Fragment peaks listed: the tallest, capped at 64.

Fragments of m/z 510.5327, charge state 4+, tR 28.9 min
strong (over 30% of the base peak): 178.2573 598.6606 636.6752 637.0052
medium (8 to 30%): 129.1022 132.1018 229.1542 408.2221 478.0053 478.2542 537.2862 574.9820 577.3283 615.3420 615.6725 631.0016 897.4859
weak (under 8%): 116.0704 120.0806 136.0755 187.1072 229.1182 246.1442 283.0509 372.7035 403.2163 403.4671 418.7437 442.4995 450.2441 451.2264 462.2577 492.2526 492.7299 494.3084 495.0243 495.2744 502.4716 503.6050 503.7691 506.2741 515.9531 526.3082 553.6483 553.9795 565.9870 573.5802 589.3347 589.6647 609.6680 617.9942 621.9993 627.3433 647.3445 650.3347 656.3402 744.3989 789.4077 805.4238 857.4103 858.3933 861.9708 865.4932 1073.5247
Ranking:
  RM[Oxidation]KKYLSKTGREDIANL [high]
Mods: oxidation on M2 | Molecular formula: C87H151N27O27S | Error: +1.2 ppm | Backbone bonds with an ion: 7 of 16 | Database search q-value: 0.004 | Measured neutral mass: 2038.102 Da | Residues the ladder does not order: R1-L6, T9-D13
Peak identities: 132.10 y1 | 246.14 y2 | 418.74 b6++ | 462.26 b7++ | 526.31 b8++ | 805.42 b13++ | 537.29 b13+++ | 861.97 b14++ | 574.98 b14+++ | 897.49 b15++ | 598.66 b15+++ | 636.68 b16+++ | 229.12 y2-NH3 | 506.27 precursor-NH3++++ | 136.08 imm. Y

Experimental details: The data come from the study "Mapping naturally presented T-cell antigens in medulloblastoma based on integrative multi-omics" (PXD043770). Material from Homo sapiens was analysed. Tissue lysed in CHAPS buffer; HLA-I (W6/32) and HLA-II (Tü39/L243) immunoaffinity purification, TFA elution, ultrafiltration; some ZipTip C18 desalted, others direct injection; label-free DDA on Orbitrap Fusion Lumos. Sample conditions: material: brain tumor tissue; clinical group: medulloblastoma; extract: HLA class II immunoprecipitation (Tü39 and L243). Enzyme: none (no digestion step). Mass spectrometer Orbitrap Fusion Lumos, fragmentation HCD.